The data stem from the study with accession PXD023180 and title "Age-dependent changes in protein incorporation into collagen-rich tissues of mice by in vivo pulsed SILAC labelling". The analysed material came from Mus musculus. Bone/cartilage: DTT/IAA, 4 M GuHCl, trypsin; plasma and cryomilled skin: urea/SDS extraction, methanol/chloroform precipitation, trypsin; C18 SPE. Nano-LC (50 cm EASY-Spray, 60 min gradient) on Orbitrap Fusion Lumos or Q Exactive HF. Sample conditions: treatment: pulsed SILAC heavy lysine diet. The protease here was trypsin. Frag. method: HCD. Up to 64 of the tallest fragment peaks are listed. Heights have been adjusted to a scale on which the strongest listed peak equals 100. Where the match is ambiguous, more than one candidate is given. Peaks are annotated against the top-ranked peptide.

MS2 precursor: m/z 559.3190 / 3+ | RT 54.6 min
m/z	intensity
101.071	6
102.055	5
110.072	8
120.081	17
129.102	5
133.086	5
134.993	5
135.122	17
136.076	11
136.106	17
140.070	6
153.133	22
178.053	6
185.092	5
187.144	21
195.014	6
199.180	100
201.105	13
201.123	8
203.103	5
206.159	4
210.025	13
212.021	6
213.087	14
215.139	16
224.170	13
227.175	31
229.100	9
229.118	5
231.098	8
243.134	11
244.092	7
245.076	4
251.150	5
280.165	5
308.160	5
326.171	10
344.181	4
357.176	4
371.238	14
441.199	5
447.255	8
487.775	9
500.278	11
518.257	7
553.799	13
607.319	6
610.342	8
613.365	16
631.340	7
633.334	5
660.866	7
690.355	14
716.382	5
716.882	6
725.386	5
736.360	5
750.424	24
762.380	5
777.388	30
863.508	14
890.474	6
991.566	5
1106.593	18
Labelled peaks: y1 = 153.133 | y2 = 224.170 | y3 = 371.238 | y4 = 500.278 | y5 = 613.365 | y6 = 750.424 | y7 = 863.508 | y8 = 991.566 | y9 = 1106.593 | y9²⁺ = 553.799 | y10²⁺ = 610.342 | y11²⁺ = 660.866 | y12²⁺ = 725.386 | b2 = 227.175 | y1-H2O = 135.122 | y1-NH3 = 136.106 | y2-H2O = 206.159 | y8-NH3²⁺ = 487.775 | y12-H2O²⁺ = 716.382 | a2 = 199.180 | TI-CO internal = 187.144 | ID-CO internal = 201.123 | ET-CO internal = 203.103 | ET-H2O internal = 213.087 | TI internal = 215.139 | ID internal = 229.118 | ET internal = 231.098 | LE internal = 243.134 | DQ internal = 244.092 | LH internal = 251.150 | LET-H2O internal = 326.171 | LET internal = 344.181 | IDQ internal = 357.176 | immonium Q = 101.071 | immonium E = 102.055 | immonium H = 110.072 | immonium F = 120.081 | y12-H2O²⁺ isotope = 716.882
Peptide matches:
1) LLETIDQLHLEFAK(+6)	very strong, 99%
Calculated mass: 1674.9288 Da
Source protein: Alpha-actinin-2 (Actn2, Q9JI91)
Location: 510-523
Residues the ladder does not order: none